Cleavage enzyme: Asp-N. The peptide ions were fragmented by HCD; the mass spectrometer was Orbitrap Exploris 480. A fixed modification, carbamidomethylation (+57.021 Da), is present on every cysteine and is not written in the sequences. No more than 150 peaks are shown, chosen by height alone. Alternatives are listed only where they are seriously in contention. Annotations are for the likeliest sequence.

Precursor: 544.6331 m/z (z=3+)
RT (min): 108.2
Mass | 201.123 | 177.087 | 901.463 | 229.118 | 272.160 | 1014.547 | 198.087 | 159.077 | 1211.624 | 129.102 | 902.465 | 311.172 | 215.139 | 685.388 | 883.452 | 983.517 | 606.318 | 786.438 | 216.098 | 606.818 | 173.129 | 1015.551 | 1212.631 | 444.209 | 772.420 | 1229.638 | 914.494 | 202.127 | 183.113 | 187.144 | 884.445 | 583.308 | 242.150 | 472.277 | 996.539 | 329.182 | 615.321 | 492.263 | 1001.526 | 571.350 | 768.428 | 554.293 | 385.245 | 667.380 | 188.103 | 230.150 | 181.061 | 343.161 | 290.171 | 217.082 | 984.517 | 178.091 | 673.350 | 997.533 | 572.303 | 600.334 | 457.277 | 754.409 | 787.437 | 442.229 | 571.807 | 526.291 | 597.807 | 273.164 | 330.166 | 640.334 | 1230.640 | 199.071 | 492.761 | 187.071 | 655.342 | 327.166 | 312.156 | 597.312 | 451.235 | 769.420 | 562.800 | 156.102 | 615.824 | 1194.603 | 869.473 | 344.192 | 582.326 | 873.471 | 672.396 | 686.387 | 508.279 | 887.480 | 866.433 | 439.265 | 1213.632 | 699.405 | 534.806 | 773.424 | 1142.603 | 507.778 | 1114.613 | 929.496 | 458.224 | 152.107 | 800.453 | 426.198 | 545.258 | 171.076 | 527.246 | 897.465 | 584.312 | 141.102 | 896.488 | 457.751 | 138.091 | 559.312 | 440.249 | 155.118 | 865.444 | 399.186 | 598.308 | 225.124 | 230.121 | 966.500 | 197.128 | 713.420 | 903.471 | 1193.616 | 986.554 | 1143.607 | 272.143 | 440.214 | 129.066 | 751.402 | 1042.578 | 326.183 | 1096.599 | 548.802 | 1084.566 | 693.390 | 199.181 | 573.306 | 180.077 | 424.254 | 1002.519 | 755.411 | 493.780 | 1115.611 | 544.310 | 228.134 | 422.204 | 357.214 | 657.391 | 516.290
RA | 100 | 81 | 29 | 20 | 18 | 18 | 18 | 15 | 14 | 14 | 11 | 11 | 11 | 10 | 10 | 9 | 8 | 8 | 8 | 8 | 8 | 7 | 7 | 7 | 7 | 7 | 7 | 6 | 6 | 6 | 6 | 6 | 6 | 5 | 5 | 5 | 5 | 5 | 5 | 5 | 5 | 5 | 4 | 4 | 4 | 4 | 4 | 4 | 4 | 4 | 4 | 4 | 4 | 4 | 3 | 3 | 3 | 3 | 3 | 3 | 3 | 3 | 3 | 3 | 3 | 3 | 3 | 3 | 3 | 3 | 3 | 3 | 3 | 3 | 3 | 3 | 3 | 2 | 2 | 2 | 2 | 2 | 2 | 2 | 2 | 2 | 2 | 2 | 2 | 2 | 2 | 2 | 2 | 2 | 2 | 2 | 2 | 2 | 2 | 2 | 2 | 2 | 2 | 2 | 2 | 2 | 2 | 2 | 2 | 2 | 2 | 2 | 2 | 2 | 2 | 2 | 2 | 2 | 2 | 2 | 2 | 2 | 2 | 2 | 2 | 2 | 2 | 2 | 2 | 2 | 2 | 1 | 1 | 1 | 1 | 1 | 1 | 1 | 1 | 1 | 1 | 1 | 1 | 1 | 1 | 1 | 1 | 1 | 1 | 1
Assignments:
177.087: y2
290.171: y3
229.118: b2
343.161: b3
444.209: b4
572.303: b5
685.388: b6
772.420: b7
901.463: b8
451.235: b8^2
1014.547: b9
507.778: b9^2
1142.603: b10
571.807: b10^2
1229.638: b11
615.321: b11^2
159.077: y2-H2O
272.160: y3-H2O
385.245: y4-H2O
472.277: y5-H2O
600.334: y6-H2O
713.420: y7-H2O
929.496: y9-H2O
1042.578: y10-H2O
693.390: y13-H2O^2
426.198: b4-H2O
554.293: b5-H2O
667.380: b6-H2O
754.409: b7-H2O
883.452: b8-H2O
442.229: b8-H2O^2
996.539: b9-H2O
562.800: b10-H2O^2
1211.624: b11-H2O
606.318: b11-H2O^2
201.123: a2
544.310: a5
657.391: a6
873.471: a8
986.554: a9
1114.613: a10
187.144: internal LT-CO
188.103: internal NT-CO
197.128: internal LT-H2O
198.087: internal NT-H2O
199.071: internal SE-H2O
215.139: internal LT
216.098: internal NT
217.082: internal SE
228.134: internal LN
230.150: internal TK
242.150: internal IQ
311.172: internal LNT-H2O
312.156: internal ISE-H2O
326.183: internal NTK-H2O
329.182: internal LNT
330.166: internal ISE
344.192: internal NTK
457.277: internal LNTK
458.224: internal SEIQ
178.091: y2+i
202.127: a2+i
230.121: b2+i
273.164: y3-H2O+i
508.279: b9^2+i
573.306: b5+i
606.818: b11-H2O^2+i
615.824: b11^2+i
686.387: b6+i
755.411: b7-H2O+i
773.424: b7+i
902.465: b8+i
903.471: b8+2i
997.533: b9-H2O+i
1015.551: b9+i
1115.611: a10+i
1143.607: b10+i
1212.631: b11-H2O+i
1213.632: b11-H2O+2i
1230.640: b11+i
Sequence: DLNTKISEIQSILTG
Confidence: 99%
PTMs: none | Monoisotopic mass: 1630.8778 Da | Precursor error: -0.2 ppm | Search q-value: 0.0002 | Neutral mass: 1630.877 Da | Stretches of unproven order: D1-L2, T14-G15